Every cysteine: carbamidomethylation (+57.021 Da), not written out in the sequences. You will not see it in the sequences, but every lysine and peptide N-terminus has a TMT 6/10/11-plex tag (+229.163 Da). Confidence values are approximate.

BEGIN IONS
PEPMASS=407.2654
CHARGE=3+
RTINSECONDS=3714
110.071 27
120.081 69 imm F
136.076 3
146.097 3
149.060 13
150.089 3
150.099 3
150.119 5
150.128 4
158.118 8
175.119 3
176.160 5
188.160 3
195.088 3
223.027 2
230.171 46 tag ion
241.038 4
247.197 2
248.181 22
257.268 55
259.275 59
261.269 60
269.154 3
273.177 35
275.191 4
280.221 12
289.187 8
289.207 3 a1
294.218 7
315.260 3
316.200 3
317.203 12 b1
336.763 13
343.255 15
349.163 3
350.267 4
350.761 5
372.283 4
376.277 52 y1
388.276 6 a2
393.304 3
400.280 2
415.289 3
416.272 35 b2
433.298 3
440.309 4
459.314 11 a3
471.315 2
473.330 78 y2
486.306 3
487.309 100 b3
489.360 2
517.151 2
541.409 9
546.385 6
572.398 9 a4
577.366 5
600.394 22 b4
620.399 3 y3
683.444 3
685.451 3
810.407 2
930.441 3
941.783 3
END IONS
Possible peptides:
#1 SVAIFPK (confidence 95%)
Chemical formula: C53[13C]8H100N10[15N]2O13
Calculated mass: 1218.7742 Da
Mass error: +0.1 ppm
Matched intensity: 49%
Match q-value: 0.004
Protein's organism: Bacillus subtilis
Neutral mass: 1218.774 Da
Order not fixed by the main ion series: none

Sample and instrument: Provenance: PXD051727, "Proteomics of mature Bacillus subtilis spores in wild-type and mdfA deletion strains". Sample from Bacillus subtilis PY79. The sample: strain: PY79; material: mature spores; extract: high pH reversed-phase peptide fraction; fraction: 7. Proteolysis: trypsin. The measurements were made on Orbitrap Fusion.